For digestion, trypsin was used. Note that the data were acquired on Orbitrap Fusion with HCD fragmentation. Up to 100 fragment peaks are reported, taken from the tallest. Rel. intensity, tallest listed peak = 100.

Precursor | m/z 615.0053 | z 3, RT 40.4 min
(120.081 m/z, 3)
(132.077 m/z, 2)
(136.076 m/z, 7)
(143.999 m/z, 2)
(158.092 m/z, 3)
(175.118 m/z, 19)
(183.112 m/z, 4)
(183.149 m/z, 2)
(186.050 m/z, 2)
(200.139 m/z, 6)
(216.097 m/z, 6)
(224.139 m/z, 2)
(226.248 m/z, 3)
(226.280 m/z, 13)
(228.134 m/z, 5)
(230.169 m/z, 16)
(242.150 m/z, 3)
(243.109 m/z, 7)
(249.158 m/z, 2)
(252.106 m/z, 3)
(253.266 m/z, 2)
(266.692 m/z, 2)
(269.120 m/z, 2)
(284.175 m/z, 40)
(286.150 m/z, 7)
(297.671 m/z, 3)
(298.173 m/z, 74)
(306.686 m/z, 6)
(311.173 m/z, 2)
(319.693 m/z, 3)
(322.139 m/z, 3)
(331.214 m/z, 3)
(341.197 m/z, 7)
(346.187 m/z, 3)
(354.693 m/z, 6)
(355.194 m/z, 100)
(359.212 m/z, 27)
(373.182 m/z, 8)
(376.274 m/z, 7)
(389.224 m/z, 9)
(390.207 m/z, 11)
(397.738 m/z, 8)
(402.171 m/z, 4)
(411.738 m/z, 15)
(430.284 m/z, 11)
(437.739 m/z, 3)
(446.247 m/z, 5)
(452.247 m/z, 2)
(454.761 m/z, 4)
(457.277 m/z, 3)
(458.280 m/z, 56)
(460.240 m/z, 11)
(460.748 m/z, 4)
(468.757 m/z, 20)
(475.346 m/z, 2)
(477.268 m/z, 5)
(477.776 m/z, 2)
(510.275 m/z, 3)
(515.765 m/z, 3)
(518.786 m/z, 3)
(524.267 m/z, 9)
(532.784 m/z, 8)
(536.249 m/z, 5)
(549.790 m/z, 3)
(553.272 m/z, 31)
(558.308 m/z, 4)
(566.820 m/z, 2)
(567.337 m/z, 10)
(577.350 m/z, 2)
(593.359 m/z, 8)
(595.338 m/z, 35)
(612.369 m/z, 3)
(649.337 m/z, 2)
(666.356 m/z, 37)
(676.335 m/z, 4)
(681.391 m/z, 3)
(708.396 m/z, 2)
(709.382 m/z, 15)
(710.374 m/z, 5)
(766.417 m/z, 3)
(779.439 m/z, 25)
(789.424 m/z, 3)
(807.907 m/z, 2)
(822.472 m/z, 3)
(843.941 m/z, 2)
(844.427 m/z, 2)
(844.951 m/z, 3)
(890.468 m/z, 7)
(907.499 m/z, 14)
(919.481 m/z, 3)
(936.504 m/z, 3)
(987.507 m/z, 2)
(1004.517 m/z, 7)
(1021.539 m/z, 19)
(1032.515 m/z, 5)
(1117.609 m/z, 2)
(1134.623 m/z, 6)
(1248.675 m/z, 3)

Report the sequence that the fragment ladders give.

With m/z 615.0053 and charge 3+, the precursor has a neutral mass of 1841.994 Da.

Here is the y series, read from the C-terminus and starting from water plus a proton (19.018):
y1 175.118: +156.100 = R
y3 390.207: +215.089 = a gap that fits N + T, or Q + S (order open)
y4 553.272: +163.065 = Y
y5 666.356: +113.084 = L/I
y6 779.439: +113.083 = L/I
y7 907.499: +128.060 = Q
y8 1021.539: +114.040 = N
y9 1134.623: +113.084 = L/I
y10 1248.675: +114.052 = N
Step from the final y ion to the whole peptide (MH+): 594.33 = an unread stretch

b series from the N-terminal end, starting value H+ (1.007):
b1 359.212: +358.205 = E with the terminal +229.16
b2 458.280: +99.068 = V
b3 595.338: +137.058 = H
b4 709.382: +114.044 = N
b5 822.472: +113.090 = L/I
b6 936.504: +114.032 = N

From these steps alone: [TMT6plex]-EVHNLNQLLY<gap 215.089>R. Read L as L or I.

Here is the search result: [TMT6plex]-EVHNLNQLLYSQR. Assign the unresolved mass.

215.089: SQ, 215.091 by calculation
Its calculated mass is 1841.995 Da, and the precursor gives 1841.994.

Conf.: very strong
Fragment matches:
- b4^2+, 355.194
- b3^2+, 298.173
- b2, 458.280
- y5, 666.356
- b3, 595.338
- y4, 553.272
- b1, 359.212
- y6, 779.439
- b6^2+, 468.757
- y1, 175.118
- y8, 1021.539
- intact tag, 230.169
- b5^2+, 411.738
- b4, 709.382
- y7, 907.499
- y3, 390.207
- a2, 430.284
- b6-NH3^2+, 460.240
- b7^2+, 532.784
- y3-NH3, 373.182
- Imm-Y, 136.076
- y7-NH3, 890.468
- y8-NH3, 1004.517
- int. NQ, 243.109
- y2-NH3, 286.150
- y9, 1134.623
- int. SQ, 216.097
- int. NL-CO, 200.139
- int. LLYS, 477.268
- y4-NH3, 536.249
- int. NL, 228.134
- y1-NH3, 158.092
- b4-H2O^2+, 346.187
- int. HN, 252.106
- a1, 331.214
- b6-NH3, 919.481
- b6, 936.504
- int. QL, 242.150
- y10, 1248.675
- b5, 822.472